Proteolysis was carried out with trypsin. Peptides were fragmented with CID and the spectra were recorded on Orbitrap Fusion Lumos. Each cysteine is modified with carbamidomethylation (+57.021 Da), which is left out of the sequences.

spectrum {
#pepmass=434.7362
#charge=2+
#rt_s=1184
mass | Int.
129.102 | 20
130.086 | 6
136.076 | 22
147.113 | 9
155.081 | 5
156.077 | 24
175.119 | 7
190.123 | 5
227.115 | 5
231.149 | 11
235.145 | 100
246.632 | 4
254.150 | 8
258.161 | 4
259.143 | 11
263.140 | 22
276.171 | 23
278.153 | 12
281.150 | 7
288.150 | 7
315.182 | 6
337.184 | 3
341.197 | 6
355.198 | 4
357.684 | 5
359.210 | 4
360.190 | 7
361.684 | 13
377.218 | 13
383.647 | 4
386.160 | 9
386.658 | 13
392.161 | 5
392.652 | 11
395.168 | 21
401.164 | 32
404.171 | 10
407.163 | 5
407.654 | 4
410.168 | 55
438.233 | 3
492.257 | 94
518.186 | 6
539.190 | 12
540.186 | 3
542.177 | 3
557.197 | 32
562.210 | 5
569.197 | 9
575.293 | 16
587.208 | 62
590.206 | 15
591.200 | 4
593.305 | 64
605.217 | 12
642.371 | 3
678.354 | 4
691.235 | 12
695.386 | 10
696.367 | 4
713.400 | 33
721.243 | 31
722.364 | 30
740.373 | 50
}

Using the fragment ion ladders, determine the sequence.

The neutral mass of the precursor (m/z 434.7362, 2+) is 867.458 Da.

y series, read from the C-terminus, beginning at water plus a proton (19.018):
y1 156.077: +137.059 = H
y2 227.115: +71.038 = A
y ion 492.257: +265.142 = a gap, perhaps H + K
y ion 593.305: +101.048 = T
y ion 740.373: +147.068 = F
Gap between the last y ion and the whole peptide (MH+): 128.09 = K

Reading the b ions from the N-terminus, with a proton (1.007) as the start:
b2 276.171: +275.164 = a gap, perhaps F + K
b3 377.218: +101.047 = T
b ion 713.400: +336.182 = residues not identified by this step
The last b ion falls 137.05 short of MH+ minus water, which corresponds to H

These steps get as far as KFT<gap 265.142>AH, leaving the gaps open.

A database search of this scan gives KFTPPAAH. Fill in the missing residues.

PPA weighs 265.143, for the gap of 265.142.
Calculated mass 867.460 Da; observed 867.458 Da.

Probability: 0.99
Matched peaks: y1 156.077, y2 227.115, y5 492.257, y5 2+ 246.632, y6 593.305, y7 740.373, b2 276.171, b3 377.218, b7 713.400, y6-H2O 575.293, y6-H2O 2+ 288.150, y7-H2O 722.364, y7-H2O 2+ 361.684, b2-H2O 258.161, b2-NH3 259.143, b3-H2O 359.210, b3-NH3 360.190, b7-H2O 695.386, b7-NH3 696.367